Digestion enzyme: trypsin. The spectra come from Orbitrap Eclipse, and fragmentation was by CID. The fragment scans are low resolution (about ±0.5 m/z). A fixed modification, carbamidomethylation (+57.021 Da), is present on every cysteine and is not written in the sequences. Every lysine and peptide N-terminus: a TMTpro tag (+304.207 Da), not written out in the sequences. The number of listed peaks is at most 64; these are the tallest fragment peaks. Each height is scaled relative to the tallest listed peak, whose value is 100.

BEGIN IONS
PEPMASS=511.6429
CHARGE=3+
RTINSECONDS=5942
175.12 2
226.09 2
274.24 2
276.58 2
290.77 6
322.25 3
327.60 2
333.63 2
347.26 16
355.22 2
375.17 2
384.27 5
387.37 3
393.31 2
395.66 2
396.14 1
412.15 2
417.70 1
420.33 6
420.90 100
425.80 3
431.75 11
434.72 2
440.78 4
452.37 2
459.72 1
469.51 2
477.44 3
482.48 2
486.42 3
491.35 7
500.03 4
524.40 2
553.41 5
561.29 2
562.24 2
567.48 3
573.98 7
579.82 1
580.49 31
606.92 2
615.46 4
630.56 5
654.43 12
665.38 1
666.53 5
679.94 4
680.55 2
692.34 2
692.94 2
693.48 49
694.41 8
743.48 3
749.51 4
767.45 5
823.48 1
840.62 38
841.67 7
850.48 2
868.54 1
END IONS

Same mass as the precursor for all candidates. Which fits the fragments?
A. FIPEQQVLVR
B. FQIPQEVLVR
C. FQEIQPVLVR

Which one? B, FQIPQEVLVR. Matched b and y fragment ions: 5 for A, 12 for B and 7 for C.

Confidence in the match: 99%
Fragment ions: 420.90 -> y7^2+ | 693.48 -> b3 | 840.62 -> y7 | 580.49 -> b2 | 347.26 -> b3^2+ | 694.41 -> b3 isotope | 841.67 -> y7 isotope | 573.98 -> b7^2+ | 630.56 -> b8^2+ | 679.94 -> b9^2+ | 615.46 -> y5 | 387.37 -> y3 | 743.48 -> y6 | 477.44 -> y8^2+ | 486.42 -> y4 | 524.40 -> b6^2+ | 274.24 -> y2